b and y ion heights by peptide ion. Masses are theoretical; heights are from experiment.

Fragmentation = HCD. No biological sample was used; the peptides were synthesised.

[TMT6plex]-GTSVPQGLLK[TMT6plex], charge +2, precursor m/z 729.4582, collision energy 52
287.1917=42 <b1+>
376.2757=35 <y1+>
388.2393=76 <b2+>
475.2714=100 <b3+>
489.3598=15 <y2+>
574.3398=21 <b4+>
602.4438=3 <y3+>
659.4653=5 <y4+>
787.5239=1 <y5+>
799.4511=2 <b6+>
856.4726=2 <b7+>
884.5767=2 <y6+>

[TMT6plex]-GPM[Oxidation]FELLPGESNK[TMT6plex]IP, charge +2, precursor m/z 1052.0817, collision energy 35
287.1917=30 <b1+>
384.2444=4 <b2+>
531.2798=4 <b3+>
586.4125=11 <y3+>
700.4555=9 <y4+>
787.4875=14 <y5+>
807.3909=21 <b5+>
920.4749=32 <b6+>
938.0079=65 <b13++>
973.5516=9 <y7+>
994.5500=32 <b14++>
1033.5590=35 <b7+>
1070.6044=100 <y8+>
1183.6884=14 <y9+>
1296.7725=5 <y10+>

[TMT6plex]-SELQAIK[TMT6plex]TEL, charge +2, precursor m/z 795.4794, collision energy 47
317.2022=42 <b1+>
446.2448=100 <b2+>
559.3289=46 <b3+>
614.8869=3 <b7++>
665.4108=1 <b8++>
687.3875=74 <b4+>
719.4501=15 <y4+>
758.4246=46 <b5+>
832.5341=4 <y5+>
871.5087=11 <b6+>
903.5712=4 <y6+>
1031.6299=2 <y7+>

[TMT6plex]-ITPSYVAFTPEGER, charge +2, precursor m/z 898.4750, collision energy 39
175.1190=39 <y1+>
304.1616=3 <y2+>
343.2543=100 <b1+>
361.1830=48 <y3+>
444.3019=63 <b2+>
490.2256=2 <y4+>
587.2784=24 <y5+>
628.3867=13 <b4+>
688.3260=9 <y6+>
791.4501=22 <b5+>
835.3945=8 <y7+>
890.5185=14 <b6+>
906.4316=17 <y8+>
961.5556=17 <b7+>
1005.5000=8 <y9+>
1108.6240=6 <b8+>
1168.5634=5 <y10+>
1209.6716=4 <b9+>
1255.5953=5 <y11+>
1352.6481=33 <y12+>
1453.6958=14 <y13+>
1621.8311=2 <b13+>